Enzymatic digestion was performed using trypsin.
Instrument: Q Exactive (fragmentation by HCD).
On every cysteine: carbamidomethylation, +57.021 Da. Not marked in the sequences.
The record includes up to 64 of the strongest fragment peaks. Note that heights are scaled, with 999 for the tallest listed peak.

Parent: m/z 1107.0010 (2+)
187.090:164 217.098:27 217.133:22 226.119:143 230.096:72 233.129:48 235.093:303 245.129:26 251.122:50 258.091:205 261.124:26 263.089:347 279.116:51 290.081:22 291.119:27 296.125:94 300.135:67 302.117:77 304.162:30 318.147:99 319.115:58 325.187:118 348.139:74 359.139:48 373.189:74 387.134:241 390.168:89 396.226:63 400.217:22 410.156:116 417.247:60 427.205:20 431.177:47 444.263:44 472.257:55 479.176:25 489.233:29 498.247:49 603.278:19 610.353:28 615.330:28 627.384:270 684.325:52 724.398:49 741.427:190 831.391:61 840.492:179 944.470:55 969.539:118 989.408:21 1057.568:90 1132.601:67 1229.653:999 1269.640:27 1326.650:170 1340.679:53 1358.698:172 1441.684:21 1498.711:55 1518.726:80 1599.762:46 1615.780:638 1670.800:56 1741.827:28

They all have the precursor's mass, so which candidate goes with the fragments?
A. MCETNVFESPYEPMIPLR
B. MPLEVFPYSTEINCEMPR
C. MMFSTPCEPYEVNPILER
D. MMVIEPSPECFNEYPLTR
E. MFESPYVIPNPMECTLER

Answer: C

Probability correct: 90%
Assigned peaks: y2+ +ER = 304.162 | y3+ +L = 417.247 | y5+ +PI = 627.384 | y6+ +N = 741.427 | y7+ +V = 840.492 | y8+ +E = 969.539 | y9+ +Y = 1132.601 | y10+ +P = 1229.653 | y10++ = 615.330 | y11+ +E = 1358.698 | y12+ +C = 1518.726 | y13+ +P = 1615.780 | b2+ +MM = 263.089 | b3+ +F = 410.156 | y3-NH3+ = 400.217 | y5-NH3+ = 610.353 | y6-NH3+ = 724.398 | y11-H2O+ = 1340.679 | b4-H2O+ = 479.176 | a2+ = 235.093 | int. PC-CO = 230.096 | int. PY-CO = 233.129 | int. MF-CO = 251.122 | int. PC = 258.091 | int. PY = 261.124 | int. MF = 279.116 | int. CE = 290.081 | int. NPI = 325.187 | int. TPC = 359.139 | int. PCE = 387.134 | int. EPY = 390.168 | int. PYEV = 489.233 | int. PYEVN = 603.278